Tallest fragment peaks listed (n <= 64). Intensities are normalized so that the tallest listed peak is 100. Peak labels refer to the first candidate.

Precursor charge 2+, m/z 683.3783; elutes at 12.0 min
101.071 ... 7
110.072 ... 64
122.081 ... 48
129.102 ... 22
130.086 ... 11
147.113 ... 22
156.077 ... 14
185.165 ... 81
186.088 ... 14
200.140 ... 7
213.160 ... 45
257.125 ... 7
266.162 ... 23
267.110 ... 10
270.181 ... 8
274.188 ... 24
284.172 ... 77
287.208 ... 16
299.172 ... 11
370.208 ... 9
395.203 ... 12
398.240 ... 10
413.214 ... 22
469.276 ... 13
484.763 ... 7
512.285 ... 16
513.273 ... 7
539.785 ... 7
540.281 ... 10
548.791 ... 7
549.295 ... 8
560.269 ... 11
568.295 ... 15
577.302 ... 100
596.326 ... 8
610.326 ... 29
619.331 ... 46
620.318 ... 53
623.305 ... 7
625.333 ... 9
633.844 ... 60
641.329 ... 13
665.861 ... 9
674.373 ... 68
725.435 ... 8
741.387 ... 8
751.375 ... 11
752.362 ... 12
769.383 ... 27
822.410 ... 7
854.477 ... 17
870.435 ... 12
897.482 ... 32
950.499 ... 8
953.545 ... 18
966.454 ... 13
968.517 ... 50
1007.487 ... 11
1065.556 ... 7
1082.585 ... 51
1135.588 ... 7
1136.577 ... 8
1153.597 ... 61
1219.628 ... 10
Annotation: imm Q (101.071); imm H (110.072); y1-H2O (129.102); y1-NH3 (130.086); y1 (147.113); a2 (185.165); GQ internal (186.088); AK internal (200.140); b2 (213.160); GQA internal (257.125); y2-H2O (266.162); EH internal (267.110); b3 (270.181); y2 (284.172); LGQ internal (299.172); LGQA internal (370.208); y3-H2O (395.203); b4 (398.240); y3 (413.214); b5 (469.276); y8++ (484.763); y4 (512.285); y9-H2O++ (539.785); y9-NH3++ (540.281); y9++ (548.791); y9++ isotope (549.295); y10-H2O++ (568.295); y10++ (577.302); b11++ (610.326); y11-NH3++ (625.333); y11++ (633.844); y5 (641.329); prec-H2O++ (674.373); b7 (725.435); y6-H2O (751.375); y6-NH3 (752.362); y6 (769.383); b8 (854.477); y7 (897.482); y8-H2O (950.499); b9 (953.545); y8 (968.517); b10-NH3 (1065.556); b10 (1082.585); y10-H2O (1135.588); y10-NH3 (1136.577); y10 (1153.597)
Leading candidate: VLGQAKQEVEHK
Assignment confidence: 99%
Modifications: none | Calculated mass: 1364.7412 Da | Precursor error: +0.6 ppm | Explained intensity: 79% | Taxon: Homo sapiens | Measured neutral mass: 1364.742 Da

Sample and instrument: Source species: Homo sapiens. Conditions of this sample: run type: fraction series; material: ureter tissue; clinical group: healthy; extract: whole tissue protein extract, OFFGel isoelectric focusing prefractionation, tryptic digest; method: Q Exactive, 120 min reversed-phase gradient, DDA; fraction: OFFGel fraction 3. Protease: trypsin. Note that fragmentation was by HCD.